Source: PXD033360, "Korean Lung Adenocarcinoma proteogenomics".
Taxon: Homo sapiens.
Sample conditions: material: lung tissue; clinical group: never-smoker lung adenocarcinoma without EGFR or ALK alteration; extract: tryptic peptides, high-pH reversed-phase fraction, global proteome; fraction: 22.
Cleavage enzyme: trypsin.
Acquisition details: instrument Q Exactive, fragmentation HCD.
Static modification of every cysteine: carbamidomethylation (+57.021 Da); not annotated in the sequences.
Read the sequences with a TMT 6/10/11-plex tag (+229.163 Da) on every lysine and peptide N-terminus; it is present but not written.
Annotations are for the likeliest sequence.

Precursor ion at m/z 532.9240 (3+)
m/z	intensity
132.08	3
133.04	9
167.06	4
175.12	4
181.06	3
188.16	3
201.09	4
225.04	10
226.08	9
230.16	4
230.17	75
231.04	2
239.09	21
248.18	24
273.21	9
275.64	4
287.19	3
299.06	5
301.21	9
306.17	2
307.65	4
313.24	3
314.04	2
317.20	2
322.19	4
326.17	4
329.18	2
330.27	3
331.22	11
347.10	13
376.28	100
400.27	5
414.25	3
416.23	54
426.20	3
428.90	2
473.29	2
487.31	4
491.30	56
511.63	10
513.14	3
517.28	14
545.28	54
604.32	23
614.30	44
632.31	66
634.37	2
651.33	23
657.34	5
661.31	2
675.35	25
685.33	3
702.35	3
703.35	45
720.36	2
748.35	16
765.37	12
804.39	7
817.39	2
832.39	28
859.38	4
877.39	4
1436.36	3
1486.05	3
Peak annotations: 376.28 is y1 +K, 491.30 is y2 +D, 651.33 is y3 +C, 326.17 is y3++, 765.37 is y4 +N, 301.21 is b1 +A, 416.23 is b2 +D, 545.28 is b3 +E, 632.31 is b4 +S, 703.35 is b5 +A, 832.39 is b6 +E, 473.29 is y2-H2O, 748.35 is y4-NH3, 877.39 is y5-NH3, 614.30 is b4-H2O, 685.33 is b5-H2O, 273.21 is a1, 517.28 is a3, 604.32 is a4, 675.35 is a5, 804.39 is a6, 201.09 is internal-AE, 133.04 is imm. C(cam), 230.17 is cleaved tag
Sequence: ADESAENCDK (prob. 99%)
Modifications: only the fixed ones | Molecular formula: C58[13C]8H107N15[15N]2O26S | Calculated mass: 1595.7503 Da | Intensity explained: 77% | Bonds covered: 9 of 9 | Source protein: Albumin (ALB, P02768) | Residues: 79-88 | Taxon: Homo sapiens | Precursor neutral mass: 1595.750 Da | Residues whose order the peaks leave open: none